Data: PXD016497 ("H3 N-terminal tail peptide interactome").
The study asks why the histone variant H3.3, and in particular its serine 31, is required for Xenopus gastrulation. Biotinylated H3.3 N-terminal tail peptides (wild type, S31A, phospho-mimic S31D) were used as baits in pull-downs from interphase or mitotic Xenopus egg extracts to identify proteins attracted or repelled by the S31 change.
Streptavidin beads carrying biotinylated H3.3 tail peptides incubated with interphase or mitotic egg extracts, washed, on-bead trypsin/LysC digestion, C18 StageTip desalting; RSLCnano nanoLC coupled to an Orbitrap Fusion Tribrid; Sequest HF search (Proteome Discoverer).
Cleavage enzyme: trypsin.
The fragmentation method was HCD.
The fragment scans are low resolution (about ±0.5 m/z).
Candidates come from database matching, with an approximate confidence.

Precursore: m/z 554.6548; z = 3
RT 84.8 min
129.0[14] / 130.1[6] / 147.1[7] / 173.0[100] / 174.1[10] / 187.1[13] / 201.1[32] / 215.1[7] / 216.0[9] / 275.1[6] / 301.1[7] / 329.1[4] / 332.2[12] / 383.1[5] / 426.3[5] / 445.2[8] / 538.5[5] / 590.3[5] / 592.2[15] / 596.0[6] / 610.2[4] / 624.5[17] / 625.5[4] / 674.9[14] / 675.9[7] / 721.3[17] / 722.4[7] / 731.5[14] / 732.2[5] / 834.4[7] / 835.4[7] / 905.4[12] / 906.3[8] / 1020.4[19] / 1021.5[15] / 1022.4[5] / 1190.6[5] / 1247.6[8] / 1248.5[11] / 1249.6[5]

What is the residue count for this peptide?
16 residues.

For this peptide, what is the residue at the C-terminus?
That is lysine (K).

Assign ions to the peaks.
147.1 [y1 +K], 275.1 [y2 +K], 332.2 [y3 +G], 445.2 [y4 +I], 592.2 [y5 +F], 721.3 [y6 +E], 834.4 [y7 +L], 905.4 [y8 +A], 1020.4 [y9 +D], 1190.6 [y11 +GL], 596.0 [y11(2+)], 1247.6 [y12 +G], 624.5 [y12(2+)], 674.9 [y13(2+) +T], 731.5 [y14(2+) +L], 201.1 [b2 +TV], 129.0 [y1-18], 173.0 [a2], 906.3 [y8 M+1], 1021.5 [y9 M+1]

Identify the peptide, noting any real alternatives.
  TVLTGGLDALEFIGKK [secure, 99%]

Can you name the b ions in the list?
b2.

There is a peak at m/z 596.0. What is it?
The peak at m/z 596.0 comes from y11(2+), that is, the last 11 residues (GLDALEFIGKK), charge 2+.

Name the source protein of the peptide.
protein NOXP20 isoform X1 (fam114a1.L, A0A1L8HTP8), residues 189 to 204; number of other genes with the same peptide: 2.

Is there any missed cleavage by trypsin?
1 skipped, after K15.